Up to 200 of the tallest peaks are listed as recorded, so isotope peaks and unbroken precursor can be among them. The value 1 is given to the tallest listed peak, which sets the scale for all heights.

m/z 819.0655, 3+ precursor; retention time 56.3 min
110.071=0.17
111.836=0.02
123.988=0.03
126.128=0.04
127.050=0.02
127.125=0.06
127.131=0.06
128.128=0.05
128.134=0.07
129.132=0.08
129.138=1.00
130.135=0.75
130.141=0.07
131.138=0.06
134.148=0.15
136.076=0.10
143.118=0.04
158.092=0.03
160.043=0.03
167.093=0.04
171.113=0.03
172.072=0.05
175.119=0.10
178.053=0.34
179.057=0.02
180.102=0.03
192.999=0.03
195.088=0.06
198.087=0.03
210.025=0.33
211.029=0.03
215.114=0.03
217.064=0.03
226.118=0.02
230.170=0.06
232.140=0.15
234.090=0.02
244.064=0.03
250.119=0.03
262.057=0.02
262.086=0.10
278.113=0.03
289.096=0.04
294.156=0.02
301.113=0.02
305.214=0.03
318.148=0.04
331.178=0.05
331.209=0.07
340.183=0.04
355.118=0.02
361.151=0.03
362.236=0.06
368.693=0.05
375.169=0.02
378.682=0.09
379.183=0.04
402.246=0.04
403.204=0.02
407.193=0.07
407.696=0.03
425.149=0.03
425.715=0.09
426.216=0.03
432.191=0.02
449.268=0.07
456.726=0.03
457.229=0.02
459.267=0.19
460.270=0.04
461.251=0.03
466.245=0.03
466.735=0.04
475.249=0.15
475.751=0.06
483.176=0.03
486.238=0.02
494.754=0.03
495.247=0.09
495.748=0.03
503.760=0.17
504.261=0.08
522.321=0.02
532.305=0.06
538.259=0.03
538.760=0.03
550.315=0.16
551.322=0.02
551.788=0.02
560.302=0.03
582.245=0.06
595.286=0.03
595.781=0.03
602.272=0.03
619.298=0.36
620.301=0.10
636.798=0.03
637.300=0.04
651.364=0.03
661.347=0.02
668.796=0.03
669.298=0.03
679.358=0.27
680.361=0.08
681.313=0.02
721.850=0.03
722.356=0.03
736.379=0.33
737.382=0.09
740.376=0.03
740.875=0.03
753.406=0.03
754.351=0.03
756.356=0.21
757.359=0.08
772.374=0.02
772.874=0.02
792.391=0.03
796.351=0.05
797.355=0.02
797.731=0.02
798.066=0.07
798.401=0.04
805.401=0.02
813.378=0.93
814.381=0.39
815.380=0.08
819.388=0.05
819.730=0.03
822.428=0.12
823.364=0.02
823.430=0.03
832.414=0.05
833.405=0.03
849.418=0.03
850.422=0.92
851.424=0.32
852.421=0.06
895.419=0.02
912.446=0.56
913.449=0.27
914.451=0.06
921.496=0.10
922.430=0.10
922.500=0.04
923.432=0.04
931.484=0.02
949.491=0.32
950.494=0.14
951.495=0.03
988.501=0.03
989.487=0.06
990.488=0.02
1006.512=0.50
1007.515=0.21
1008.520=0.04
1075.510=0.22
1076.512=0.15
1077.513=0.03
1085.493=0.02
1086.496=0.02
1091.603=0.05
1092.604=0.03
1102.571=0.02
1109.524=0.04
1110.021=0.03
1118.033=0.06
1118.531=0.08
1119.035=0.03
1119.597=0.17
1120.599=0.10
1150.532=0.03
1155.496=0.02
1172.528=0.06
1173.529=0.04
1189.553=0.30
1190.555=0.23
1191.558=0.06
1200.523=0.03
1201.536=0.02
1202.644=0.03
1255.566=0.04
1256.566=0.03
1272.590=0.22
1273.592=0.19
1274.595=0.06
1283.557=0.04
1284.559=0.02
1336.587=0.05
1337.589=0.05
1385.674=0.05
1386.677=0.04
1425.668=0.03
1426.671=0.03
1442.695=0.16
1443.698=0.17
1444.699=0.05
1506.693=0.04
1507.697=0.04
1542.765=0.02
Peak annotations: 175.119 -> y1 +R, 232.140 -> y2 +G, 331.209 -> y3 +V, 402.246 -> y4 +A, 459.267 -> y5 +G, 619.298 -> y6 +C(+57.02), 756.356 -> y7 +H, 378.682 -> y7(2+), 813.378 -> y8 +G, 407.193 -> y8(2+), 912.446 -> y9 +V, 456.726 -> y9(2+), 1075.510 -> y10 +Y, 538.259 -> y10(2+), 1189.553 -> y11 +N, 595.286 -> y11(2+), 1336.587 -> y12 +M(+15.99), 668.796 -> y12(2+), 1506.693 -> y14 +GL, 362.236 -> b1 +(+304.21)-G, 449.268 -> b2 +S, 550.315 -> b3 +T, 679.358 -> b4 +E, 736.379 -> b5 +G, 850.422 -> b6 +N, 949.491 -> b7 +V, 1006.512 -> b8 +G, 1119.597 -> b9 +L, 158.092 -> y1-NH3, 215.114 -> y2-NH3, 602.272 -> y6-NH3, 796.351 -> y8-NH3, 895.419 -> y9-NH3, 1172.528 -> y11-NH3, 1272.590 -> y12-CH4SO, 636.798 -> y12-CH4SO(2+), 1385.674 -> y13-CH4SO, 1442.695 -> y14-CH4SO, 532.305 -> b3-H2O, 661.347 -> b4-H2O, 832.414 -> b6-H2O, 931.484 -> b7-H2O, 988.501 -> b8-H2O, 989.487 -> b8-NH3, 1102.571 -> b9-NH3, 522.321 -> a3, 651.364 -> a4, 822.428 -> a6, 921.496 -> a7, 1091.603 -> a9, 797.731 -> precursor-CH4SO(3+), 143.118 -> internal-GL-CO, 167.093 -> internal-GH-CO, 171.113 -> internal-GL, 172.072 -> internal-GN, 195.088 -> internal-GH, 234.090 -> internal-M(+15.99)N-CO, 250.119 -> internal-NY-CO, 262.086 -> internal-M(+15.99)N, 278.113 -> internal-NY, 289.096 -> internal-C(+57.02)GA, 294.156 -> internal-VGH, 301.113 -> internal-EGN, 318.148 -> internal-GLM(+15.99), 355.118 -> internal-GHC(+57.02), 375.169 -> internal-LM(+15.99)N, 425.149 -> internal-M(+15.99)NY, 432.191 -> internal-GLM(+15.99)N, 110.071 -> immonium H, 136.076 -> immonium Y, 305.214 -> tag ion, 126.128 -> reporter, 127.125 -> reporter, 127.131 -> reporter, 128.128 -> reporter, 128.134 -> reporter, 129.132 -> reporter, 129.138 -> reporter, 130.135 -> reporter, 130.141 -> reporter, 131.138 -> reporter, 134.148 -> reporter, 379.183 -> y7(2+)+i, 407.696 -> y8(2+)+i, 457.229 -> y9(2+)+i, 460.270 -> y5+i, 538.760 -> y10(2+)+i, 551.322 -> b3+i, 620.301 -> y6+i, 637.300 -> y12-CH4SO(2+)+i, 669.298 -> y12(2+)+i, 680.361 -> b4+i, 737.382 -> b5+i, 757.359 -> y7+i, 797.355 -> y8-NH3+i, 814.381 -> y8+i, 815.380 -> y8+2i, 823.430 -> a6+i, 851.424 -> b6+i, 852.421 -> b6+2i, 913.449 -> y9+i, 914.451 -> y9+2i, 922.500 -> a7+i, 950.494 -> b7+i, 951.495 -> b7+2i, 990.488 -> b8-NH3+i, 1007.515 -> b8+i, 1008.520 -> b8+2i, 1076.512 -> y10+i, 1077.513 -> y10+2i, 1092.604 -> a9+i, 1120.599 -> b9+i, 1173.529 -> y11-NH3+i, 1190.555 -> y11+i, 1191.558 -> y11+2i, 1273.592 -> y12-CH4SO+i, 1274.595 -> y12-CH4SO+2i, 1337.589 -> y12+i, 1386.677 -> y13-CH4SO+i, 1443.698 -> y14-CH4SO+i, 1444.699 -> y14-CH4SO+2i, 1507.697 -> y14+i
Best candidate: (+304.21)-GSTEGNVGLM(+15.99)NYVGHC(+57.02)GAVGR, very high, 99%
Modified residues: a TMTpro tag on the N-terminus, oxidation on M10 and carbamidomethylation on C16; Elemental formula: C95[13C]7H164N30[15N]2O34S2; Theoretical neutral mass: 2454.1705 Da; Explained intensity: 80%; Bond coverage: 20 of 20; Protein: Long-chain fatty acid transport protein 5 (Slc27a5, Q4LDG0); Location: 432-452; Termini: one end was not made by the enzyme

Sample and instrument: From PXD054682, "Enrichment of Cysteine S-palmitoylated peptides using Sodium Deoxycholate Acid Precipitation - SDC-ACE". Species in the dataset: Acyrthosiphon pisum and Mus musculus. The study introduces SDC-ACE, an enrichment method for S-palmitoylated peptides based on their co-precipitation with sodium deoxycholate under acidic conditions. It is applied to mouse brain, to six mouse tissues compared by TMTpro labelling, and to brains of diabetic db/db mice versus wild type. Carbonate membrane enrichment, NEM blocking of free cysteines, Lys-C/trypsin digestion, TMTpro labelling, SDC acid precipitation, DTT de-palmitoylation and iodoacetamide alkylation, high-pH RP fractionation into 20 fractions; nanoLC C18, Orbitrap Exploris 480, HCD. Sample details: material: tissue membrane protein fraction (pooled TMT mix of six tissues); tmt channels: kidney, heart, brain, liver, brown adipose tissue, white adipose tissue (2 replicates each), tissue mixture; extract: SDC-ACE enriched de-palmitoylated peptides; method: TMTpro labelling, high pH RP fractionation, Orbitrap Exploris 480, HCD; fraction: high pH fraction 04. The protease used was trypsin. Fragmented using HCD.